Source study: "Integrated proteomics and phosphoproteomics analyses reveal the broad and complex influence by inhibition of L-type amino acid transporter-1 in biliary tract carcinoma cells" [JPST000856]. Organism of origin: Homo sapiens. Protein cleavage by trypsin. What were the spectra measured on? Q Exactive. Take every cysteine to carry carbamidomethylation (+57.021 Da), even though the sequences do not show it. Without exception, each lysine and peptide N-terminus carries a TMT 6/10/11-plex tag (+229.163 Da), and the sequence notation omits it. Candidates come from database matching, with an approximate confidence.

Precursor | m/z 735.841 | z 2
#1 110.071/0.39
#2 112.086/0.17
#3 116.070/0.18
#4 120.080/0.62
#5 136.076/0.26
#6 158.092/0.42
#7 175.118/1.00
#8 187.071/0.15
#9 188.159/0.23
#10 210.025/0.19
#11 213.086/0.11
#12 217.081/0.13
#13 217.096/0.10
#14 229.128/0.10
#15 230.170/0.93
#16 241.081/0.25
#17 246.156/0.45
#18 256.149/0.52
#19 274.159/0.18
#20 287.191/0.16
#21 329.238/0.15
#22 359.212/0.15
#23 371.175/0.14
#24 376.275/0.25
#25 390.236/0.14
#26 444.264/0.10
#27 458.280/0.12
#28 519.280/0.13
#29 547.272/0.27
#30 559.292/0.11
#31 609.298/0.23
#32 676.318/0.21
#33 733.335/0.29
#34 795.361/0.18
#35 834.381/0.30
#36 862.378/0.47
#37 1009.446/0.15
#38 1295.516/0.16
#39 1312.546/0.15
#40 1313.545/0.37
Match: GMEEGEFSEAR
Chance of being right: 0.99
PTMs: only the fixed ones
Calculated mass: 1469.6659 Da
Intensity explained: 61%
Cleavages seen: 8 of 10
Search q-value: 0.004
Observed mass: 1469.667 Da
Specificity: one end was not made by the enzyme
Residues the ladder does not order: M2-E3, S8-E9
Fragment matches: 175.118 (y1+), 230.170 (tag ion), 120.080 (F immonium), 862.378 (b6+), 246.156 (y2+), 158.092 (y1-NH3+), 834.381 (a6+), 733.335 (b5+), 547.272 (b3+), 609.298 (y5+), 676.318 (b4+), 795.361 (y7+), 112.086 (R-NH3 immonium), 287.191 (b1+), 1009.446 (b7+), 187.071 (internal-EG), 390.236 (a2+), 519.280 (a3+), 217.081 (internal-SE), 229.128 (y2-NH3+)